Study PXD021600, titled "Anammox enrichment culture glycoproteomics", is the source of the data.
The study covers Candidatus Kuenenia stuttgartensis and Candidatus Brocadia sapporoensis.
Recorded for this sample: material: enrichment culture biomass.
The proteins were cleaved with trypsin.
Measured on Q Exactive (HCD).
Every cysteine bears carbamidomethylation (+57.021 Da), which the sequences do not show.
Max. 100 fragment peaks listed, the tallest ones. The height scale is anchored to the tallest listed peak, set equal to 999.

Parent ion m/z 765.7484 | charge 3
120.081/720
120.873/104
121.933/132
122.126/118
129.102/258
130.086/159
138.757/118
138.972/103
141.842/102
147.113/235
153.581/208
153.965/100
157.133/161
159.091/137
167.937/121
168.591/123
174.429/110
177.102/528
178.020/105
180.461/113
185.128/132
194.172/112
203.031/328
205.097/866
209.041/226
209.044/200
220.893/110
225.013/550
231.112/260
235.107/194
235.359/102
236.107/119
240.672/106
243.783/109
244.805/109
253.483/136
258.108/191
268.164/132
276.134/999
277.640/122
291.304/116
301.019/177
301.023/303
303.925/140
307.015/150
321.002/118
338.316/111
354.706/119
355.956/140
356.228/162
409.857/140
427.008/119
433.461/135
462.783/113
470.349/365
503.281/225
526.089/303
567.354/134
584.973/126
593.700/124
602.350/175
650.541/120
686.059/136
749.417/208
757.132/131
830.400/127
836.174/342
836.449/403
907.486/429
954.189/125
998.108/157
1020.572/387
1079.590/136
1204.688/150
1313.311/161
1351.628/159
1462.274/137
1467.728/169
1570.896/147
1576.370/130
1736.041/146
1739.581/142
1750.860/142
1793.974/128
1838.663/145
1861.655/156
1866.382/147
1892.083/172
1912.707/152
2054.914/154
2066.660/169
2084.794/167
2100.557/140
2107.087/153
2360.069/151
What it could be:
* GFAIGSAALTAMALIASFVEQVK | probable
Mods: none
Precursor mass error: -4.8 ppm
Bonds covered: 10 of 22
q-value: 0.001
Protein match: Putative K(+)-stimulated pyrophosphate-energized sodium pump (ppa, Q1PZR6)
Position in protein: 549-571
Order not fixed by the main ion series: G1-F2, I4-M12, A13-L14, E20-V22
Explained peaks: immonium F (120.081) | y1-H2O (129.102) | y1-NH3 (130.086) | y1 (147.113) | a2 (177.102) | b2 (205.097) | b3 (276.134) | y3-H2O (356.228) | y4 (503.281) | y5 (602.350) | y6 (749.417) | y7 (836.449) | y8 (907.486) | y9 (1020.572) | y11 (1204.688)